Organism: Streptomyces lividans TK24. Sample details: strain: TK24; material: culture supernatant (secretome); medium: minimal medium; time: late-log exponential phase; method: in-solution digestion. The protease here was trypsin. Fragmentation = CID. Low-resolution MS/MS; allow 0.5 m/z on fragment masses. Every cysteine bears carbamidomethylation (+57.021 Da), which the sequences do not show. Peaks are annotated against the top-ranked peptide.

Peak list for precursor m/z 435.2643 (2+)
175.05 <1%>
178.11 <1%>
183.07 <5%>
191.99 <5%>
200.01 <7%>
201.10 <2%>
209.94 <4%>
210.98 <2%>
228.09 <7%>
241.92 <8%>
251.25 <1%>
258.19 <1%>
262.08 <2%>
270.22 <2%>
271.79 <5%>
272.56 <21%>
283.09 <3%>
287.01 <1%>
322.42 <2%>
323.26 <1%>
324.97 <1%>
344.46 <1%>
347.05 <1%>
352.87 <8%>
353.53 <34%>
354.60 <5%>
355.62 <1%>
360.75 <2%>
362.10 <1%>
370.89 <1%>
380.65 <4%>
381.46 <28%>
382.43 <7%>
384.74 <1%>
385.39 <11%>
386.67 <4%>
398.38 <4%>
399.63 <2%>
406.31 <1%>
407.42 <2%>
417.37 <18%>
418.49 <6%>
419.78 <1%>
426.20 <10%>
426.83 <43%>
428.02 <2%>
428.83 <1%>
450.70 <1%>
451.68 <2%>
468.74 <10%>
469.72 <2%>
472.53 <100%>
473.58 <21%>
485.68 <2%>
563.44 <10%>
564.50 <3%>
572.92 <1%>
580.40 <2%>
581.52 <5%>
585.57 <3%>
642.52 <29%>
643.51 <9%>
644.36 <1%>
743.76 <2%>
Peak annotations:
ion	m/z
y2 +PR	272.56
y3 +L	385.39
y4 +S	472.53
y5 +I	585.57
y6 +G	642.52
b4	398.38
b4-NH3	381.46
b6-H2O	580.40
b6-NH3	581.52
parent-H2O(2+)	426.20
b4-NH3+i	382.43
y4+i	473.58
y6+i	643.51
ID: QVGISLPR
Probability correct: 99%
Not ruled out: none
Precursor mass error: +1.1 ppm; Share of listed intensity explained: 51%; From protein: NLP/P60 family protein (SLIV_15460, A0ABN4DRS0); Position in protein: 200-207; Organism: Streptomyces lividans